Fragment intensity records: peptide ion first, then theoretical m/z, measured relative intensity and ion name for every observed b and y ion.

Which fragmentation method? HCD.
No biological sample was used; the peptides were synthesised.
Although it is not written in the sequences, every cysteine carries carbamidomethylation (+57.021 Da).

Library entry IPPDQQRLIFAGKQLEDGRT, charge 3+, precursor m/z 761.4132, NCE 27
1085.0742 = 0.086 <y19^2>
1036.5479 = 1.000 <y18^2>
1003.5167 = 0.057 <y9>
975.5258 = 0.057 <b17^2>
930.5079 = 0.086 <y16^2>
818.4003 = 0.086 <y7>
796.9490 = 0.057 <b14^2>
732.9197 = 0.029 <b13^2>
690.3417 = 0.114 <y6>
611.3148 = 0.029 <y11^2>
577.2576 = 0.057 <y5>
502.2620 = 0.029 <y9^2>
474.7667 = 0.057 <b8^2>
448.2150 = 0.029 <y4>
333.1881 = 0.229 <y3>
211.1441 = 0.200 <b2>

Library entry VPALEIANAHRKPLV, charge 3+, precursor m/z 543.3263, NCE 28
764.9515 = 0.654 <y14^2>
716.4252 = 1.000 <y13^2>
699.4042 = 0.192 <b13^2>
680.9066 = 0.538 <y12^2>
650.8779 = 0.154 <b12^2>
624.3646 = 0.269 <y11^2>
559.8433 = 0.115 <y10^2>
268.1656 = 0.038 <b3>
197.1284 = 0.154 <b2>

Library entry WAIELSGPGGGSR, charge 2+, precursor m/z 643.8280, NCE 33
1100.5695 = 0.200 <y12>
1029.5323 = 0.500 <y11>
916.4483 = 0.770 <y10>
787.4057 = 0.670 <y9>
674.3217 = 1.000 <y8>
613.3344 = 0.040 <b5>
587.2896 = 0.670 <y7>
530.2681 = 0.320 <y6>
515.2698 = 0.010 <y11^2>
500.2504 = 0.210 <b4>
433.2154 = 0.030 <y5>
394.2065 = 0.030 <y9^2>
376.1939 = 0.050 <y4>
371.2078 = 0.200 <b3>
294.1484 = 0.020 <y7^2>
265.6377 = 0.030 <y6^2>
262.1510 = 0.010 <y2>
258.1237 = 0.960 <b2>
175.1190 = 0.140 <y1>

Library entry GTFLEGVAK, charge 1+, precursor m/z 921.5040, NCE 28
864.4825 = 0.020 <y8>
775.3985 = 0.180 <b8>
763.4349 = 0.150 <y7>
704.3614 = 0.470 <b7>
616.3665 = 0.260 <y6>
605.2930 = 0.360 <b6>
548.2715 = 0.160 <b5>
503.2824 = 0.500 <y5>
419.2289 = 0.220 <b4>
374.2398 = 1.000 <y4>
317.2183 = 0.210 <y3>
306.1448 = 0.220 <b3>
218.1499 = 0.180 <y2>
147.1128 = 0.060 <y1>

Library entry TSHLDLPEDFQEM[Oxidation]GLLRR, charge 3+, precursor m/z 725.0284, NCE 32
1165.6146 = 0.020 <y9>
1155.5317 = 0.010 <b10>
1036.5151 = 0.010 <y17^2>
1008.4633 = 0.050 <b9>
992.9991 = 0.040 <y16^2>
924.4697 = 0.720 <y15^2>
867.9276 = 1.000 <y14^2>
810.4141 = 0.630 <y13^2>
761.4451 = 0.020 <y6>
753.8721 = 0.630 <y12^2>
705.3457 = 0.040 <y11^2>
667.3409 = 0.200 <b6>
640.8244 = 0.090 <y10^2>
614.4097 = 0.020 <y5>
583.3110 = 0.420 <y9^2>
554.2569 = 0.280 <b5>
509.7768 = 0.010 <y8^2>
439.2299 = 0.180 <b4>
381.2262 = 0.070 <y6^2>
326.1459 = 0.780 <b3>
307.7085 = 0.010 <y5^2>
220.1186 = 0.030 <b4^2>
189.0870 = 0.040 <b2>
175.1190 = 0.160 <y1>

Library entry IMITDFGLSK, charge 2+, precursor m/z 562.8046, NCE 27
1011.5179 = 0.260 <y9>
880.4775 = 1.000 <y8>
767.3934 = 0.500 <y7>
666.3457 = 0.110 <y6>
551.3188 = 0.100 <y5>
506.2626 = 0.030 <y9^2>
440.7424 = 0.050 <y8^2>
404.2504 = 0.030 <y4>
358.2159 = 0.030 <b3>
245.1318 = 0.460 <b2>
234.1448 = 0.030 <y2>
147.1128 = 0.020 <y1>